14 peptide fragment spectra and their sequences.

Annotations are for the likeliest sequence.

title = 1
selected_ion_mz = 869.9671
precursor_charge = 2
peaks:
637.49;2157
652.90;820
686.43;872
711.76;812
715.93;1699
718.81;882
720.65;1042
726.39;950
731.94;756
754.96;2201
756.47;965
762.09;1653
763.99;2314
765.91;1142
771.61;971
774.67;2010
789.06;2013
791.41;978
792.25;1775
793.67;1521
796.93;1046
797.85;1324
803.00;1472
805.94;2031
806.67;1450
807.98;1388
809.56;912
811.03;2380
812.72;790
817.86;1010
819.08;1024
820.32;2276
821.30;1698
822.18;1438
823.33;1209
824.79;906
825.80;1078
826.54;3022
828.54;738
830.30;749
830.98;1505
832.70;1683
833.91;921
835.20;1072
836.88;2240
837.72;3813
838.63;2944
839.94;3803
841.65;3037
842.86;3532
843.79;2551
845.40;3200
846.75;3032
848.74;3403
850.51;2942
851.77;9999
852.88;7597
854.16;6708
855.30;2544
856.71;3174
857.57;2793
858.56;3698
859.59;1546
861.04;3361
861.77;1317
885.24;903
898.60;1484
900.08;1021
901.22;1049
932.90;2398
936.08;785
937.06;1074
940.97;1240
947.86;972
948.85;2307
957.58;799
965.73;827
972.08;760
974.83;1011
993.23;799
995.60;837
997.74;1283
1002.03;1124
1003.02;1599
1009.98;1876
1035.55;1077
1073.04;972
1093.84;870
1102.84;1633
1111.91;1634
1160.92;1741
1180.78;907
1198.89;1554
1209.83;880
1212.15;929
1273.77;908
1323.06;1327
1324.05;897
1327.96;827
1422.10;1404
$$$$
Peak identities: 637.49 = y6, 957.58 = y9-NH3, 861.04 = parent-H2O++
Suggested sequence: VLSIQSHTVHGYVGNK
Certainty: 99%
Monoisotopic mass: 1737.9162 Da

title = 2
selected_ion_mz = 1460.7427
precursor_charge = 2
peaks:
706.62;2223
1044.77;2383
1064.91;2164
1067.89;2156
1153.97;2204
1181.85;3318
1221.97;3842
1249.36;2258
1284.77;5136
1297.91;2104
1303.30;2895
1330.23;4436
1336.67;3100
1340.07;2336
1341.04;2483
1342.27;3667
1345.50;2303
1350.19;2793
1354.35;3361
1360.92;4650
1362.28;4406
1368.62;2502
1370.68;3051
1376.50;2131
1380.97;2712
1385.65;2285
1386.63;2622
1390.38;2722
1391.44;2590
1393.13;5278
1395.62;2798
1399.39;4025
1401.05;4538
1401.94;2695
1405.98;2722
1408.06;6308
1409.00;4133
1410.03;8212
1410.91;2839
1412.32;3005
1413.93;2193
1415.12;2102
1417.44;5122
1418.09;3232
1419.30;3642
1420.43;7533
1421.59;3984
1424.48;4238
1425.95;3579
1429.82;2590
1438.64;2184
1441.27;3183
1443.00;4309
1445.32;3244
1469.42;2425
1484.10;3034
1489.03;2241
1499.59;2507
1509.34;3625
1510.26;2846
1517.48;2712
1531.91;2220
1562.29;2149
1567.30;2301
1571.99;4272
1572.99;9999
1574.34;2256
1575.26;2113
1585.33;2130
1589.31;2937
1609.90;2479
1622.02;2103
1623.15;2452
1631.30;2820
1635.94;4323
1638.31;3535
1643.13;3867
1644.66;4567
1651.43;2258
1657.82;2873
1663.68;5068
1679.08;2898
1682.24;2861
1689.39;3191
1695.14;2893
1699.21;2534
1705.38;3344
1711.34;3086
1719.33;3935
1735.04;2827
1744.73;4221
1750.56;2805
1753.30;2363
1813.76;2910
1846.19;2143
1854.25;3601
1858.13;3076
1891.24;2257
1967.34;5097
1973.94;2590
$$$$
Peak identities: 706.62 = y6, 1221.97 = y11, 1408.06 = y13 +AD, 1638.31 = y15 +ET, 1753.30 = y16 +D, 1854.25 = y17 +T, 1967.34 = y18 +L, 1297.91 = y24++, 1067.89 = b11, 1735.04 = y16-H2O, 1409.00 = y13 isotope
Suggested sequence: GVAVTNTPDVLTDETADLAM(ox)ALLLGTM(ox)R
Certainty: 90%
Monoisotopic mass: 2919.4569 Da

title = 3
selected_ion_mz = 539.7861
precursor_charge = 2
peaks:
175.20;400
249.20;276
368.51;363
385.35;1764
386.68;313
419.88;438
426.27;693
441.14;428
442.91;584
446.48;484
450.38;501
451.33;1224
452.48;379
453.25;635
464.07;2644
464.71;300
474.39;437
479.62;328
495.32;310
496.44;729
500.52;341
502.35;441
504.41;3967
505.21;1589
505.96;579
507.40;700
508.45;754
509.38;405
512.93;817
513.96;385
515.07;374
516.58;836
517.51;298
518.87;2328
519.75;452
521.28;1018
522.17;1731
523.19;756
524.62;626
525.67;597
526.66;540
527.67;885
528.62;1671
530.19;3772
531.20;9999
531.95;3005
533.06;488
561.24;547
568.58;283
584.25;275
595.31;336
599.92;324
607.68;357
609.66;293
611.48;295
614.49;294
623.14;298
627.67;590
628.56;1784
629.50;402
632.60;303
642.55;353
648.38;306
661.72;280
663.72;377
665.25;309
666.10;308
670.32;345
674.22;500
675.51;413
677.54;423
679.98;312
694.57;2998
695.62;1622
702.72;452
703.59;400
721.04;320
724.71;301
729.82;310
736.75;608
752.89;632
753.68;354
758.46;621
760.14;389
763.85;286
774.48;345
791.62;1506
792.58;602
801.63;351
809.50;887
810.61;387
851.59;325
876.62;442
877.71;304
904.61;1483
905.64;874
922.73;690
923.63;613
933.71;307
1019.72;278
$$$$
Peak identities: 175.20 = y1 +R, 451.33 = y3 +YI, 694.57 = y5 +NE, 809.50 = y6 +D, 385.35 = b3 +RLD, 628.56 = b5 +NE, 791.62 = b6 +Y, 904.61 = b7 +I, 611.48 = b5-NH3, 774.48 = b6-NH3, 531.20 = parent-H2O++, 452.48 = y3 isotope, 629.50 = b5 isotope, 695.62 = y5 isotope, 810.61 = y6 isotope, 905.64 = b7 isotope
Suggested sequence: RLDNEYIR
Certainty: 99%
Monoisotopic mass: 1077.5567 Da

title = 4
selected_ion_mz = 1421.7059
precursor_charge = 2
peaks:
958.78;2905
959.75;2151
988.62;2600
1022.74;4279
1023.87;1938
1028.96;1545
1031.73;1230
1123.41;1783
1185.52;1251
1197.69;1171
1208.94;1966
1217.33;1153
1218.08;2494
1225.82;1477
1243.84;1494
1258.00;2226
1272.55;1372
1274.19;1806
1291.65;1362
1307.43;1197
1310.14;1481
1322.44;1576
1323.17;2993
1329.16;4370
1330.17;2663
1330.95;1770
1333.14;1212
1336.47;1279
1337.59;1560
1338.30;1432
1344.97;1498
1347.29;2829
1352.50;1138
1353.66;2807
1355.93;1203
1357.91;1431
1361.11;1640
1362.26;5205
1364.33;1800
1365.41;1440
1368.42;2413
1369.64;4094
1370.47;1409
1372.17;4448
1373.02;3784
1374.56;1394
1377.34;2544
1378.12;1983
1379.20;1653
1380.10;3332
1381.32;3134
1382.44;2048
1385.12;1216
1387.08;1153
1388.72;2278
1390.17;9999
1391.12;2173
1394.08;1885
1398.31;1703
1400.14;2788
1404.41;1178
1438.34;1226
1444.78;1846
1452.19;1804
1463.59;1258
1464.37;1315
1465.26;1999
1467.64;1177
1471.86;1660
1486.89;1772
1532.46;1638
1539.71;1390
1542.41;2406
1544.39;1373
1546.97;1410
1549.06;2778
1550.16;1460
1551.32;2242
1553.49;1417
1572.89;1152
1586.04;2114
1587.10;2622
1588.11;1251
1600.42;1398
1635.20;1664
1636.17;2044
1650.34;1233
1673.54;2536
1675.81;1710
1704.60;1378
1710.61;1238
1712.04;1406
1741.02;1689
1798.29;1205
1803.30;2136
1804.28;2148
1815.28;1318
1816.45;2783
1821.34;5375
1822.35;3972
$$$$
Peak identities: 1022.74 = y9, 1388.72 = b14, 1023.87 = y9 isotope
Suggested sequence: APQIPGVEHVGGDMFVSVPQGDAIFM(ox)K
Certainty: 85%
Lower-ranked matches: another sequence or form (confidence 15%)
Monoisotopic mass: 2841.3830 Da

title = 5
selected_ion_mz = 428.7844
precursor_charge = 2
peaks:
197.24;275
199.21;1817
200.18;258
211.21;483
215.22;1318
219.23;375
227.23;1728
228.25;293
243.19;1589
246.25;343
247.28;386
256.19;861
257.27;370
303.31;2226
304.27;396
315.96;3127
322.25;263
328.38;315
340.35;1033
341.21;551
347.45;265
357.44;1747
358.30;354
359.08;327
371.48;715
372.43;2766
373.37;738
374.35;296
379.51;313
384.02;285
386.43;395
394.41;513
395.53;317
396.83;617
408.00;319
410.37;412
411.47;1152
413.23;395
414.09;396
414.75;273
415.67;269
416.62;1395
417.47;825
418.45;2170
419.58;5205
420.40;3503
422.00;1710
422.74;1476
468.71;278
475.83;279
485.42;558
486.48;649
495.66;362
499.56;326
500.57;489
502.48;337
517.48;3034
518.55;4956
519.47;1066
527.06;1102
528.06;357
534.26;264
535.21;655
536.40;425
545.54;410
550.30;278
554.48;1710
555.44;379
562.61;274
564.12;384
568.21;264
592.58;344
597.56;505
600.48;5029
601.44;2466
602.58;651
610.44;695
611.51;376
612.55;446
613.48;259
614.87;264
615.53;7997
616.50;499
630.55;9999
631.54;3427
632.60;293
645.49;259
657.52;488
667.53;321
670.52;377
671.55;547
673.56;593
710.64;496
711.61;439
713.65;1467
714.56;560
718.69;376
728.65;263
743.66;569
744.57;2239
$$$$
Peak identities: 303.31 = y2 +RK, 418.45 = y3 +D, 517.48 = y4 +V, 630.55 = y5 +L, 315.96 = y5++, 743.66 = y6 +L, 372.43 = y6++, 227.23 = b2 +LL, 340.35 = b3 +L, 554.48 = b5 +VD, 710.64 = b6 +R, 612.55 = y5-H2O, 199.21 = a2, 411.47 = a4, 419.58 = parent-H2O++, 555.44 = b5 isotope, 631.54 = y5 isotope
Suggested sequence: LLLVDRK
Certainty: 99%
Monoisotopic mass: 855.5542 Da

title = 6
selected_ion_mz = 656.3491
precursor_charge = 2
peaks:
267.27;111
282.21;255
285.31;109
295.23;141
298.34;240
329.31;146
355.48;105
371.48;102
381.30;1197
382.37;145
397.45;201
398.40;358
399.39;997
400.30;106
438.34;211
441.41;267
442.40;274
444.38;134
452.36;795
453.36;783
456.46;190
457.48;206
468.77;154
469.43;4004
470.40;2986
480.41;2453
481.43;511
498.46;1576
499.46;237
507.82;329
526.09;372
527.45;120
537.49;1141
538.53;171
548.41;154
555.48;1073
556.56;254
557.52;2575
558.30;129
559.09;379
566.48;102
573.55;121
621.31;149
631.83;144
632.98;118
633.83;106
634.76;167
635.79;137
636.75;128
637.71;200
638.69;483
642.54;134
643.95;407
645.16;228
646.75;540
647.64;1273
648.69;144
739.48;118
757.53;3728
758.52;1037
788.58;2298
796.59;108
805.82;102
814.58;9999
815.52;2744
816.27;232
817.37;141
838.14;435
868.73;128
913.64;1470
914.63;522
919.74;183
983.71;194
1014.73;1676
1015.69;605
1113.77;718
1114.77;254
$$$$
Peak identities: 757.53 = y7, 814.58 = y8 +G, 913.64 = y9 +V, 457.48 = y9++, 1014.73 = y10 +T, 1113.77 = y11 +V, 557.52 = y11++, 298.34 = b3 +VVV, 399.39 = b4 +T, 498.46 = b5 +V, 555.48 = b6 +G, 381.30 = b4-H2O, 480.41 = b5-H2O, 537.49 = b6-H2O, 647.64 = parent-H2O++, 382.37 = b4-H2O isotope, 400.30 = b4 isotope, 499.46 = b5 isotope, 538.53 = b6-H2O isotope, 556.56 = b6 isotope, 758.52 = y7 isotope, 815.52 = y8 isotope, 914.63 = y9 isotope, 1015.69 = y10 isotope, 1114.77 = y11 isotope
Suggested sequence: VVVTVGPSEDGPR
Certainty: 99%
Monoisotopic mass: 1310.6830 Da

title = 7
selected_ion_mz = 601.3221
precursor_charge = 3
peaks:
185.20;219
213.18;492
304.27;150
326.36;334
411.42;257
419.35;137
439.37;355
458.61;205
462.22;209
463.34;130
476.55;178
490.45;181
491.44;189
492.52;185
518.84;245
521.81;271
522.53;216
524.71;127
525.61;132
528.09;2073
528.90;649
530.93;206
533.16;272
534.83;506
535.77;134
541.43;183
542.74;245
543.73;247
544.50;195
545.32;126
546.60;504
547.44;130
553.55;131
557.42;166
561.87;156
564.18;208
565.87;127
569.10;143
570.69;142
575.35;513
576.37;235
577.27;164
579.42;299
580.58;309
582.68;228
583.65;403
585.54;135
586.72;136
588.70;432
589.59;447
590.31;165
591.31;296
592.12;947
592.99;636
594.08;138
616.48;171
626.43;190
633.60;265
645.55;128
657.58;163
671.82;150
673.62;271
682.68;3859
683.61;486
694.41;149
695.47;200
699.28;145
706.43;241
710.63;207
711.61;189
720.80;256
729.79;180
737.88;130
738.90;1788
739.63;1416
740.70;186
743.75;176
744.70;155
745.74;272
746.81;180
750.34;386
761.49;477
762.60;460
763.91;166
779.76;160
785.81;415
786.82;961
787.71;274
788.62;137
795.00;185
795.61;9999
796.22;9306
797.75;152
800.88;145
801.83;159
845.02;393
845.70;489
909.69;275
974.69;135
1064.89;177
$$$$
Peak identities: 591.31 = y5, 682.68 = y11++, 738.90 = y12++ +I, 795.61 = y13++ +I, 845.02 = y14++ +V, 213.18 = b2 +IV, 439.37 = b4 +II, 185.20 = a2, 786.82 = y13-H2O++ or y13-NH3++
Suggested sequence: IVIIPDHYIFTADER
Certainty: 99%
Monoisotopic mass: 1800.9410 Da

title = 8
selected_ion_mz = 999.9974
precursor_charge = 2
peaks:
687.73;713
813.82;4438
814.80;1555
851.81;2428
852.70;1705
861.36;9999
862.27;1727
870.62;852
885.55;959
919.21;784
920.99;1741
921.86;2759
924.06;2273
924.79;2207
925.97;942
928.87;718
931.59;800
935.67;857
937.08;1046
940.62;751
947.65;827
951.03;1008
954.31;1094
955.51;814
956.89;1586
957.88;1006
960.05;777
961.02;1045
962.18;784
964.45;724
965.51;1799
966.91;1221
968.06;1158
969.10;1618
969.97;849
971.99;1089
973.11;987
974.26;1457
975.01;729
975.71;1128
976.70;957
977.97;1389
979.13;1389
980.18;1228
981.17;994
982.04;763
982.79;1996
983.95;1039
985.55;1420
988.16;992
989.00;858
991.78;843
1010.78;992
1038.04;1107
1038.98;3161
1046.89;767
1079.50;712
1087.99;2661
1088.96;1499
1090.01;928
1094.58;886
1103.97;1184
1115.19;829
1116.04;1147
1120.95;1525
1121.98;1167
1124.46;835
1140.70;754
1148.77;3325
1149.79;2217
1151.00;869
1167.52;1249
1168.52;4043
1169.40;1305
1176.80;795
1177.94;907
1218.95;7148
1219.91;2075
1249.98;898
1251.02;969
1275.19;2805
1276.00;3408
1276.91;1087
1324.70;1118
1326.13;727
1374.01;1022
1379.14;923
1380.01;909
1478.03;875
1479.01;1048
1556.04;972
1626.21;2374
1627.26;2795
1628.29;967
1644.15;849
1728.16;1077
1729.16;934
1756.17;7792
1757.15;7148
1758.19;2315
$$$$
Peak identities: 851.81 = y7, 1120.95 = y9 +LR, 1249.98 = y10 +E, 1379.14 = y11 +E, 861.36 = y14++ +VNE, 1148.77 = b9, 1556.04 = b12 +PYF, 1756.17 = b14 +SL, 975.71 = b8-NH3, 852.70 = y7 isotope, 1121.98 = y9 isotope, 1149.79 = b9 isotope, 1380.01 = y11 isotope, 1757.15 = b14 isotope
Suggested sequence: YDVNEEELRPYFSLPK
Certainty: 90%
Monoisotopic mass: 1997.9735 Da

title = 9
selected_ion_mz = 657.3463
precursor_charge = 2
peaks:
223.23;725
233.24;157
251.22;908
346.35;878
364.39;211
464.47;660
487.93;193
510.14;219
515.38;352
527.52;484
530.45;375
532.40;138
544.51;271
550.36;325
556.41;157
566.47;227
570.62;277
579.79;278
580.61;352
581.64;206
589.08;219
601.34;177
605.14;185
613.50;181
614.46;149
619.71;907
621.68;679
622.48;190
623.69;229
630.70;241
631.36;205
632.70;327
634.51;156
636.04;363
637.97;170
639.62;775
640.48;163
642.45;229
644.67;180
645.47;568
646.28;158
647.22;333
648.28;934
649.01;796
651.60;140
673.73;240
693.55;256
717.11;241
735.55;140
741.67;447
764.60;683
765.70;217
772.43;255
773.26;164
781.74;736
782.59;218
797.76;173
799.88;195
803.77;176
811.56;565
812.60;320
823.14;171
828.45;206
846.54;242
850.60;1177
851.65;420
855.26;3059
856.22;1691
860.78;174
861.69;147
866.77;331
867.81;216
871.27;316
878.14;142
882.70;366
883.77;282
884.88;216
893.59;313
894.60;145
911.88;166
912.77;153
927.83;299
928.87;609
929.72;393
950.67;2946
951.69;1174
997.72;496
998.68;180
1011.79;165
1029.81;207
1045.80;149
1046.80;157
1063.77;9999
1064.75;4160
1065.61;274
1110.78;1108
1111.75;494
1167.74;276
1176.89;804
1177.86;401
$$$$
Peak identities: 464.47 = y4, 693.55 = y6 +ND, 764.60 = y7 +A, 893.59 = y8 +E, 950.67 = y9 +G, 1063.77 = y10 +L, 1176.89 = y11 +I, 251.22 = b2 +HI, 364.39 = b3 +L, 850.60 = b8, 997.72 = b9 +F, 1110.78 = b10 +I, 1167.74 = b11 +G, 346.35 = b3-H2O, 648.28 = parent-H2O++, 765.70 = y7 isotope, 851.65 = b8 isotope, 894.60 = y8 isotope, 951.69 = y9 isotope, 998.68 = b9 isotope, 1064.75 = y10 isotope, 1111.75 = b10 isotope, 1177.86 = y11 isotope
Suggested sequence: HILGEANDFIGK
Certainty: 99%
Monoisotopic mass: 1312.6776 Da

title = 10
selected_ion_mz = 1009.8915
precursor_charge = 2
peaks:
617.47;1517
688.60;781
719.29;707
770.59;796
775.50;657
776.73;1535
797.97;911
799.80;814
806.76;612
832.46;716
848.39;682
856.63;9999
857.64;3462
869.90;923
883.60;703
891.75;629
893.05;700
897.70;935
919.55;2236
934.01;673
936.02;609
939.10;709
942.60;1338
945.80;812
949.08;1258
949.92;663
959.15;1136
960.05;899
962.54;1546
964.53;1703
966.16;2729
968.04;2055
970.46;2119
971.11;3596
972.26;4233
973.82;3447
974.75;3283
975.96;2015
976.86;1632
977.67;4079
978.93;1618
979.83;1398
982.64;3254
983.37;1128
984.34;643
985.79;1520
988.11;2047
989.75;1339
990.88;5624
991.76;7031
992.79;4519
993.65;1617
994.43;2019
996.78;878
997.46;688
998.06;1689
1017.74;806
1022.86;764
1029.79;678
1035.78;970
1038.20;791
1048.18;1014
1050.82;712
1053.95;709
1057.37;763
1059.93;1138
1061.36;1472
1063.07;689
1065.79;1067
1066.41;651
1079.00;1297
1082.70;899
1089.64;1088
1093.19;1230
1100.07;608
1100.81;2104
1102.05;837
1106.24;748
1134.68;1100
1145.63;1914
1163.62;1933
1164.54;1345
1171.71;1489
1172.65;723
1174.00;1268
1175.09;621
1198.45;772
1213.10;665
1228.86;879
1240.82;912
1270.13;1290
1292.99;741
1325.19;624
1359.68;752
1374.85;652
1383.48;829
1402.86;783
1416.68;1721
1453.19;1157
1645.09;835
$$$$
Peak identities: 617.47 = y5, 688.60 = y6 +A, 856.63 = y8 +PA, 985.79 = y9 +E, 1100.81 = y10 +D, 1171.71 = y11 +A, 719.29 = b6, 848.39 = b7 +E, 919.55 = b8 +A, 1163.62 = b10 +DE, 1402.86 = b13 +PAA, 1082.70 = y10-H2O, 1145.63 = b10-H2O, 857.64 = y8 isotope, 1164.54 = b10 isotope, 1172.65 = y11 isotope
Suggested sequence: DDDEEDEADEPAANQAER
Certainty: 90%
Monoisotopic mass: 2017.7621 Da
Protein: U1-type domain-containing protein (SELMODRAFT_130273, D8T2D5)

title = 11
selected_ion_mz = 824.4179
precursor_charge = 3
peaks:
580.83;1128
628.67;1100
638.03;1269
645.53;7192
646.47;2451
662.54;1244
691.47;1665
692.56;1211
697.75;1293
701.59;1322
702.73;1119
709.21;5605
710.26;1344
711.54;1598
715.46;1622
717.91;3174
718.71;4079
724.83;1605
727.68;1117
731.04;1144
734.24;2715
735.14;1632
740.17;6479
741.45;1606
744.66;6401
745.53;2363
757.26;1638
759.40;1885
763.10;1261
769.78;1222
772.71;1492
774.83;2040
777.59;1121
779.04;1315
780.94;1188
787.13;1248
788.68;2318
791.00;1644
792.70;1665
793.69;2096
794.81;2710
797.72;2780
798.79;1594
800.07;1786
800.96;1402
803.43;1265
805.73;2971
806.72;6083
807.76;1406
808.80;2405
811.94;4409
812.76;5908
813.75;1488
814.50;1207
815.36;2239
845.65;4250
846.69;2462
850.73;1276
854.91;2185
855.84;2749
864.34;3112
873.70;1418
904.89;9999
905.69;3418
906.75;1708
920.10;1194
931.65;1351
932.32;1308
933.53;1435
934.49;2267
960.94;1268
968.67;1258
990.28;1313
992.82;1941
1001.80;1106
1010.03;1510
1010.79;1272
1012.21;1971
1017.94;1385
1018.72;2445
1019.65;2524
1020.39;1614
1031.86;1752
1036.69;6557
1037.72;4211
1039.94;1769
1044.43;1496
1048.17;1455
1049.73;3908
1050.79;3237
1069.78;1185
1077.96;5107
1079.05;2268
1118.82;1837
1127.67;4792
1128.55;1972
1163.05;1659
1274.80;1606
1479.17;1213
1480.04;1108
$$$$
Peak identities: 718.71 = y7, 855.84 = y8 +H, 992.82 = y9 +H, 717.91 = y13++, 1018.72 = y18++, 812.76 = b7, 662.54 = b12++, 813.75 = b7 isotope
Suggested sequence: IHQGNYVQPASQRHHGSPSRSK
Certainty: 90%
Monoisotopic mass: 2470.2326 Da
Protein: Calcium-transporting ATPase (SELMODRAFT_78287, D8QUQ3)

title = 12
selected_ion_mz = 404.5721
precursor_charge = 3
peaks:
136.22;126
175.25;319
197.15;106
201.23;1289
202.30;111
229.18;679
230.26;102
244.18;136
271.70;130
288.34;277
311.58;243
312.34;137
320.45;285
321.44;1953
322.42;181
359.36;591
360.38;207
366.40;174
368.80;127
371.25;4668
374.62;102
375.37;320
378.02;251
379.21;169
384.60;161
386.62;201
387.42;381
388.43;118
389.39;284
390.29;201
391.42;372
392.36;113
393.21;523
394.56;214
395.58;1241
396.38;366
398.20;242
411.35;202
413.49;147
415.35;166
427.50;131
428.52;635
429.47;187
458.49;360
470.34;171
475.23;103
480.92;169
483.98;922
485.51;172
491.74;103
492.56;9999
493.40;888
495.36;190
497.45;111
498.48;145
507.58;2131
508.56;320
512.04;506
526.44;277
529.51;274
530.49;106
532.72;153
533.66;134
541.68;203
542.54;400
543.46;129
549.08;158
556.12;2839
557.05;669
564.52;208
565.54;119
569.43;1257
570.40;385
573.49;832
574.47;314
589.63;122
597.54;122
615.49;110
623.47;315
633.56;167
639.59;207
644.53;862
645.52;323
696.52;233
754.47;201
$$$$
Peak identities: 359.36 = y3 +LVK, 458.49 = y4 +V, 573.49 = y5 +D, 428.52 = y8++ +PGQ, 492.56 = y9++ +K, 229.18 = b2 +DI, 639.59 = b6, 320.45 = b6++, 754.47 = b7 +D, 483.98 = b9++ +VL, 201.23 = a2, 360.38 = y3 isotope, 574.47 = y5 isotope
Suggested sequence: DIKPGQDVLVK
Certainty: 99%
Monoisotopic mass: 1210.6921 Da
Protein: Aconitate hydratase (SELMODRAFT_133937, D8T7Z2)

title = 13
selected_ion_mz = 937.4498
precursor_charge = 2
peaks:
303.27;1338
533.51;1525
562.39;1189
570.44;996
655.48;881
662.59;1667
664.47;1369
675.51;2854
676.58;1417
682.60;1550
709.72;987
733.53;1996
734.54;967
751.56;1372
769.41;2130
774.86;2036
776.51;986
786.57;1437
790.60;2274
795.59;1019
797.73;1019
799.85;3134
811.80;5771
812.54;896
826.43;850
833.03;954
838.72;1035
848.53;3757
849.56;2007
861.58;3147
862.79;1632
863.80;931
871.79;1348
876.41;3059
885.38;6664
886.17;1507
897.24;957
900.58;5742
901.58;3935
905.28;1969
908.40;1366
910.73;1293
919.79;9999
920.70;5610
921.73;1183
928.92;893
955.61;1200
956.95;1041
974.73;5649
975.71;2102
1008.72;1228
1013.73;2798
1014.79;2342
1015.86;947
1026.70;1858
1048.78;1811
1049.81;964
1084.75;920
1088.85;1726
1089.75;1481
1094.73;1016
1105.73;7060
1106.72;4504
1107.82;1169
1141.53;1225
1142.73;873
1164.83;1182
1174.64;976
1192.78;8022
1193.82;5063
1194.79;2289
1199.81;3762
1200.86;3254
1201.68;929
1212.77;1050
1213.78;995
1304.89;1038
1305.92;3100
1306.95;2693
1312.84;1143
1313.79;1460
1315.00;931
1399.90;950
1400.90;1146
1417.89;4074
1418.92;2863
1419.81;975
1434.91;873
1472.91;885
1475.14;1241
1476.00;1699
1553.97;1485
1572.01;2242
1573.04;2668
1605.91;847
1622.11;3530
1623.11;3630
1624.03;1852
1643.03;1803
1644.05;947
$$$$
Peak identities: 570.44 = y5, 786.57 = y7 +DT, 900.58 = y8 +N, 1013.73 = y9 +L, 1084.75 = y10 +A, 1199.81 = y11 +D, 1312.84 = y12 +I, 562.39 = b5, 675.51 = b6 +I, 790.60 = b7 +D, 861.58 = b8 +A, 974.73 = b9 +L, 1088.85 = b10 +N, 1304.89 = b12 +DT, 1417.89 = b13 +I, 1622.11 = b15 +GF, 1399.90 = b13-H2O, 1400.90 = b13-NH3, 928.92 = parent-H2O++, 676.58 = b6 isotope, 901.58 = y8 isotope, 975.71 = b9 isotope, 1089.75 = b10 isotope, 1200.86 = y11 isotope, 1418.92 = b13 isotope, 1623.11 = b15 isotope
Suggested sequence: EVDAFIDALNDTIGFFS
Certainty: 99%
Monoisotopic mass: 1872.8782 Da

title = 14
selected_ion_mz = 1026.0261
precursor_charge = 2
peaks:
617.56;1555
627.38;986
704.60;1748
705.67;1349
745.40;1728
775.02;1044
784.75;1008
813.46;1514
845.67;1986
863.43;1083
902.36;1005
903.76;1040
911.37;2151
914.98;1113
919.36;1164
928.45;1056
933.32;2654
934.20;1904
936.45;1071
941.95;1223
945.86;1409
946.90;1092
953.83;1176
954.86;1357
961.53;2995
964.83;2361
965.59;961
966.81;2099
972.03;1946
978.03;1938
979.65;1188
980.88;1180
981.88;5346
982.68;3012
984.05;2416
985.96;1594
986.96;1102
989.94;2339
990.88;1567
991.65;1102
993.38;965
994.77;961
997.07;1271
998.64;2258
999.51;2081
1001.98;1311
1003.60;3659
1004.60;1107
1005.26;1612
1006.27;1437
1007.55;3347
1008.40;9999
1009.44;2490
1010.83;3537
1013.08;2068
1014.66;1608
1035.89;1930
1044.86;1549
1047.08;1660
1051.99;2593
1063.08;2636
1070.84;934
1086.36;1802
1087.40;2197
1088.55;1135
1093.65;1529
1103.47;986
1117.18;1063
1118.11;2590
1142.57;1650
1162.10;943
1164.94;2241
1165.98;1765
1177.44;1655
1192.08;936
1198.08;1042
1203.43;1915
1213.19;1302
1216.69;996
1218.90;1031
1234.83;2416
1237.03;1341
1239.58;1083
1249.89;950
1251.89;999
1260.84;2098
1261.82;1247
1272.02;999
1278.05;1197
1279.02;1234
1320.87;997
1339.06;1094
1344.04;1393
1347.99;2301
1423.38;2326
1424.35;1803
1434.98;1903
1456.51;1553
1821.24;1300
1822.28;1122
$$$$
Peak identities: 617.56 = y6, 704.60 = y7 +S, 964.83 = y9 +FL, 1035.89 = y10 +A, 1164.94 = y11 +E, 1278.05 = y12 +L, 1234.83 = b11, 1347.99 = b12 +L, 1434.98 = b13 +S, 1165.98 = y11 isotope
Suggested sequence: EISMAELLEAFLSGELNGK
Certainty: 90%
Monoisotopic mass: 2050.0293 Da

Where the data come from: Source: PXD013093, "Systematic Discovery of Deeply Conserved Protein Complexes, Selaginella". The specimen is from Selaginella moellendorffii. Protein cleavage by trypsin. Which instrument? Orbitrap Fusion Lumos. Fragments were measured at unit resolution, so match them within 0.5 m/z.